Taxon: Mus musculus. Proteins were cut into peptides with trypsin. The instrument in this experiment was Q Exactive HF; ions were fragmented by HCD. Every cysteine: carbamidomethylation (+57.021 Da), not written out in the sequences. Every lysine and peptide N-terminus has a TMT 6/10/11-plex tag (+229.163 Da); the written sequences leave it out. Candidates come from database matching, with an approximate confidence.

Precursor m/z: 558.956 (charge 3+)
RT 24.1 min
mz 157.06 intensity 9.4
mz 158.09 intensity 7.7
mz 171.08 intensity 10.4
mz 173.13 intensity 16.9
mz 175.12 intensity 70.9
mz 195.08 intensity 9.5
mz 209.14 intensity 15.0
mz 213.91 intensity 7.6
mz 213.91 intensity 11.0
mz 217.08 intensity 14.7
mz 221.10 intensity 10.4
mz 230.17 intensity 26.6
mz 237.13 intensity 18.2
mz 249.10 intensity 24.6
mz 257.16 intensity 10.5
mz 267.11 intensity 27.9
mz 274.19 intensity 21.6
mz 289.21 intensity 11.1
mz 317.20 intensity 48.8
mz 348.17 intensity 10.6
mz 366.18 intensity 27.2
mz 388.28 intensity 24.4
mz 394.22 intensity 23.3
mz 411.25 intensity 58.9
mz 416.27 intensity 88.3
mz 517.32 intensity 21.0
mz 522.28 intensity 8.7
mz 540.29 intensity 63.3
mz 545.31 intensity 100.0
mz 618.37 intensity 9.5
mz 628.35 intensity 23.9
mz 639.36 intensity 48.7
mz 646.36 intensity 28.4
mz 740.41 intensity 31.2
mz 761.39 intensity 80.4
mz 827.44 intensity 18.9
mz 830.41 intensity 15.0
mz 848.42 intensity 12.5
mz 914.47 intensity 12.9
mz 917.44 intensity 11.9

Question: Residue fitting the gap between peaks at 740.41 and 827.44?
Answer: Observed difference: 87.03. Matching residue: serine (S). Residue mass: 87.03.

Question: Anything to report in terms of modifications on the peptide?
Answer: None to report.

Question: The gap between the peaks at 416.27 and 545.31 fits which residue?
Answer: The step is 129.04; glutamate (E) has residue mass 129.04 and matches it.

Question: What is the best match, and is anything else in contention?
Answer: SVETDSSTVEHVR (prob. 99%)

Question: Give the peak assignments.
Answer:
- 158.09: y1-17
- 175.12: y1
- 209.14: int HV-28
- 217.08: int TD
- 230.17: intact tag
- 237.13: int HV
- 249.10: int EH-18
- 257.16: y2-17
- 267.11: int EH
- 274.19: y2
- 289.21: a1
- 317.20: b1
- 348.17: int VEH-18
- 366.18: int VEH
- 388.28: a2
- 394.22: y3-17
- 411.25: y3
- 416.27: b2
- 517.32: a3
- 522.28: y4-18
- 540.29: y4
- 545.31: b3
- 618.37: a4
- 628.35: b4-18
- 639.36: y5
- 646.36: b4
- 740.41: y6
- 761.39: b5
- 827.44: y7
- 830.41: b6-18
- 848.42: b6
- 914.47: y8
- 917.44: b7-18